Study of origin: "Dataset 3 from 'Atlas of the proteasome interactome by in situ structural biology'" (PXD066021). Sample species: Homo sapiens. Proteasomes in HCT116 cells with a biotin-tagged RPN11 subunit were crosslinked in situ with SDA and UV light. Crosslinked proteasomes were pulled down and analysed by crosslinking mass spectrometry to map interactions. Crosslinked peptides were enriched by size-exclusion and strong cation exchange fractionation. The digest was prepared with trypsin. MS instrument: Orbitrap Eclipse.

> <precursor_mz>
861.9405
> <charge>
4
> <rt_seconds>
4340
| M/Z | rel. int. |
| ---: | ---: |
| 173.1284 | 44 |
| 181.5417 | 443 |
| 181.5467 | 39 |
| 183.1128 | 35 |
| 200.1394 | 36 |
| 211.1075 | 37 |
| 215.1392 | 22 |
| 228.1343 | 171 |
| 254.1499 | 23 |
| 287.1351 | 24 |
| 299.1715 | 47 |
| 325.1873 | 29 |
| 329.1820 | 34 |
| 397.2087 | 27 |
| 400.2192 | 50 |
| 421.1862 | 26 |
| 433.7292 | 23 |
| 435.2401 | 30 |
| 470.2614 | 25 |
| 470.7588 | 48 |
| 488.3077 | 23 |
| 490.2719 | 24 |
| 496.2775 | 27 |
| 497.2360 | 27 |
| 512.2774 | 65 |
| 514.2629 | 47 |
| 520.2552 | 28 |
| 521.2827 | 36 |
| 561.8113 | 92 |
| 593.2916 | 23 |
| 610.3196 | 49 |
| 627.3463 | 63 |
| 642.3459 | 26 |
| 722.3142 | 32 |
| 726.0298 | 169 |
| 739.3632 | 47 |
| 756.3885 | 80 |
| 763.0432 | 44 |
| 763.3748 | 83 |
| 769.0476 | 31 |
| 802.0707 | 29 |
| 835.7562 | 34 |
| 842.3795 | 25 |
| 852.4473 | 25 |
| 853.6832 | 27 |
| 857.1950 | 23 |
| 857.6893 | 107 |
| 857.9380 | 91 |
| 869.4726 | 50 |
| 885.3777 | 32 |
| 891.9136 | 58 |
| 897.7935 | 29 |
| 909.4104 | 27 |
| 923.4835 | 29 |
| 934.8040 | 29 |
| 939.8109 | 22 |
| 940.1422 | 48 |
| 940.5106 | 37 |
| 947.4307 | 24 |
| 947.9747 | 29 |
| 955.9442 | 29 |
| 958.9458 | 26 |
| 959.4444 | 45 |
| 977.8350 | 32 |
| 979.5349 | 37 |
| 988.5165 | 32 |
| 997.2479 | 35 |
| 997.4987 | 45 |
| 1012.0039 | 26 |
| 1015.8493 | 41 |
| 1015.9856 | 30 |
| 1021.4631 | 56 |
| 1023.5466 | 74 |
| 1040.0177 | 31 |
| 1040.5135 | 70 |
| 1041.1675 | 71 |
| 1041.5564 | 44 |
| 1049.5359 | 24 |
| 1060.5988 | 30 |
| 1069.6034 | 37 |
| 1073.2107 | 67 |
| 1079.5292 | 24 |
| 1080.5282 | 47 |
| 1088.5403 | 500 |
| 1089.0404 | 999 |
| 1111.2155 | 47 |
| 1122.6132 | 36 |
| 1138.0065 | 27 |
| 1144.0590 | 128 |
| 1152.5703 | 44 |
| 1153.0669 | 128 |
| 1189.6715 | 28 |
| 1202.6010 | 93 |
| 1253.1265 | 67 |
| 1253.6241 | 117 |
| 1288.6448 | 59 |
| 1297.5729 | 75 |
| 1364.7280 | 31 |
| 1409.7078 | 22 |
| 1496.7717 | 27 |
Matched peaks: 200.1394 -> a2+; 211.1075 -> b2-NH3+; 228.1343 -> b2+; 287.1351 -> int(NAT); 299.1715 -> b3+; 325.1873 -> int(VQP); 329.1820 -> int(TNI); 400.2192 -> b4+; 470.2614 -> int(NIEL); 488.3077 -> y4+; 497.2360 -> b5-NH3+; 514.2629 -> b5+; 610.3196 -> b6-NH3+; 627.3463 -> b6+; 739.3632 -> b7-NH3+; 756.3885 -> b7+; 769.0476 -> y19+++; 802.0707 -> y20+++; 835.7562 -> y21+++; 852.4473 -> b8-NH3+; 857.6893 -> precursor-NH3++++; 857.9380 -> precursor-NH3++++ iso1; 869.4726 -> b8+; 923.4835 -> b9-NH3+; 940.1422 -> y24+++; 940.5106 -> b9+; 947.9747 -> y15++; 977.8350 -> y25+++; 988.5165 -> y8+; 1012.0039 -> y16++; 1015.8493 -> y26+++; 1023.5466 -> b10-H2O+; 1040.5135 -> y17++; 1041.5564 -> b10+; 1049.5359 -> y27+++; 1073.2107 -> y28+++; 1080.5282 -> y18-NH3++; 1089.0404 -> y18++; 1111.2155 -> y29+++; 1122.6132 -> b11-H2O+; 1144.0590 -> y19-H2O++; 1153.0669 -> y19++; 1202.6010 -> y20++; 1253.1265 -> y21++; 1253.6241 -> y21++ iso1; 1288.6448 -> y22++; 1364.7280 -> y11+; 1409.7078 -> y24++
Match: LNATNIELATVQPGQN[Deamidated]FHMFTKEELEEVIK 65% / LNATNIELATVQPGQ[Deamidated]NFHMFTKEELEEVIK 10% / something else 25%
Neutral mass: 3443.733 Da